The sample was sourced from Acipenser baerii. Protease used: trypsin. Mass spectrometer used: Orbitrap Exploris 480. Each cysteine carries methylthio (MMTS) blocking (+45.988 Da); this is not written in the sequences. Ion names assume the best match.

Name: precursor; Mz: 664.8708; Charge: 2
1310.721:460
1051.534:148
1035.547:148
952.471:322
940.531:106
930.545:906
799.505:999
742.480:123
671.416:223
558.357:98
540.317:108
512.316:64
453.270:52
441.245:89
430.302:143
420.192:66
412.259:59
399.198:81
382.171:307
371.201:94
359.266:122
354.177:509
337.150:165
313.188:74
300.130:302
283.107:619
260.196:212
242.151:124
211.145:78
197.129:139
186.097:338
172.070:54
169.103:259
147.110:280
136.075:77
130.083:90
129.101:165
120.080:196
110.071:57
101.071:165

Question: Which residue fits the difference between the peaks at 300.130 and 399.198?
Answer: The residue matching the gap of 99.068 is valine (V), residue mass 99.068.

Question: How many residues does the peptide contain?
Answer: The peptide has 13 residues.

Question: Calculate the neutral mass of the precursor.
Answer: Mass (neutral) 1327.727 Da, computed as (m/z − 1.00728) × 2.

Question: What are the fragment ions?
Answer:
* 101.07 = a1
* 129.10 = y1-H2O
* 147.11 = y1
* 172.07 = internal GN
* 242.15 = internal LQ
* 260.20 = y2
* 283.11 = b3-NH3
* 300.13 = b3
* 313.19 = internal ALQ
* 359.27 = y3
* 371.20 = a4
* 382.17 = b4-NH3
* 399.20 = b4
* 430.30 = y4
* 558.36 = y5
* 742.48 = y7
* 799.51 = y8
* 930.55 = y9
* 952.47 = b10-H2O
* 1051.53 = b11-H2O

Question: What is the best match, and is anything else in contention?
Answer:
1. QGNVMGALQAVLK: 0.99